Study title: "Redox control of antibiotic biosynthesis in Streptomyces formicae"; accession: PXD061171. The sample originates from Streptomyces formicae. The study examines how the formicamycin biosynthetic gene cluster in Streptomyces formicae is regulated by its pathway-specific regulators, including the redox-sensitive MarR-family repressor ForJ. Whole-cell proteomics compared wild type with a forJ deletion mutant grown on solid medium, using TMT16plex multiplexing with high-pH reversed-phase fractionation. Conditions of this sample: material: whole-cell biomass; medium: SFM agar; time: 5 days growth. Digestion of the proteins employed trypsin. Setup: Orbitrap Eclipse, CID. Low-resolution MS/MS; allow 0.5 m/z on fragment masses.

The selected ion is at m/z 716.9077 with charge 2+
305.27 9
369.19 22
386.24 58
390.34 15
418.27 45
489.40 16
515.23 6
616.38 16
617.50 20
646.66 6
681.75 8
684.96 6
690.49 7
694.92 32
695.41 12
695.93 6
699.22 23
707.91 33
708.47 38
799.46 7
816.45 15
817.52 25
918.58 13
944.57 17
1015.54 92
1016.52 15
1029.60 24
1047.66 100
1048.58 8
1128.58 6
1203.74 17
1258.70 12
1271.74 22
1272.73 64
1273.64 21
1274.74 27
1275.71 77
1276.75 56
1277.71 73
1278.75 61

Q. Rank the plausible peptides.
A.
#1 (tmtpro)-IAQTVTEPNR (prob. 0.99)

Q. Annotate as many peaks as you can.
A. 369.19: y3-NH3 | 386.24: y3 | 390.34: a1 | 418.27: b1 | 489.40: b2 | 515.23: y4 | 616.38: y5 | 617.50: b3 | 690.49: a4 | 707.91: precursor-H2O^2+ | 816.45: y7 | 817.52: b5 | 918.58: b6 | 944.57: y8 | 1015.54: y9 | 1016.52: y9 isotope | 1029.60: b7-H2O | 1047.66: b7 | 1048.58: b7 isotope | 1258.70: b9